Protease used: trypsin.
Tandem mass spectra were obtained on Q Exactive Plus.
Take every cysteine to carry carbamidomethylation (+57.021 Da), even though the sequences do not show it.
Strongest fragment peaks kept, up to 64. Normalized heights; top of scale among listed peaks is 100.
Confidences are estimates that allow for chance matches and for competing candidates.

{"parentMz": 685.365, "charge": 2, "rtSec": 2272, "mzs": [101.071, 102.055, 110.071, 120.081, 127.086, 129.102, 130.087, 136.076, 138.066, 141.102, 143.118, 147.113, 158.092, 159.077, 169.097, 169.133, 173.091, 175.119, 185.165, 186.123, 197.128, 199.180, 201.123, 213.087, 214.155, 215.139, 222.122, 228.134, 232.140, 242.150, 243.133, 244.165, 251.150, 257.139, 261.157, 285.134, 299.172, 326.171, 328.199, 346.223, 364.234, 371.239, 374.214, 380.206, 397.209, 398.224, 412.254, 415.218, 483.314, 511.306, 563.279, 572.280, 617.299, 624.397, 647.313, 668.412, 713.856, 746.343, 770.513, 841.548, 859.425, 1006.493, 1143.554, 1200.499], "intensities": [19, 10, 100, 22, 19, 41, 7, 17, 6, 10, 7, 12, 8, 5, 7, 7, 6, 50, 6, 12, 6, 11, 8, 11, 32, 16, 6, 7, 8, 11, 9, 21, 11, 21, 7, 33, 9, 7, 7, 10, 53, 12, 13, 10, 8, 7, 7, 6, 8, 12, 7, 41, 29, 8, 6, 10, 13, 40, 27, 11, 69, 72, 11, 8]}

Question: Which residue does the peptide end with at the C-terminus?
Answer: The residue is arginine (R).

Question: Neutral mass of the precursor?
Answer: 1368.715 Da; that is (m/z − 1.00728) times 2.

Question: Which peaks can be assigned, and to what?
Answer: y1 = 175.119, y4 = 374.214, y7 = 617.299, y8 = 746.343, y9 = 859.425, y10 = 1006.493, y11 = 1143.554, y11(2+) = 572.280, b3 = 364.234, b4 = 511.306, y1-17 = 158.092, y11-18(2+) = 563.279, b3-18 = 346.223, a2 = 199.180, internal LE-28 = 215.139, internal LE = 243.133, internal LH = 251.150, internal HF-28 = 257.139, internal FL = 261.157, internal HF = 285.134, imm(E) = 102.055, imm(H) = 110.071, imm(F) = 120.081

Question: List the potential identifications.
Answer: LLHFLEGGEAGAR [0.99]

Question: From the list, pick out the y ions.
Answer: y1, y4, y7, y8, y9, y10 and y11.

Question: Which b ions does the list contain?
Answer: b3 and b4.

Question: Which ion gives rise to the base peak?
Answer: m/z: 110.071 | Ion: imm(H) | Description: the immonium ion of histidine

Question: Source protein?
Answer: 60S ribosomal protein L7 (PTTT1_LOCUS23247, A0A8J9T5X0), residues 215 to 227.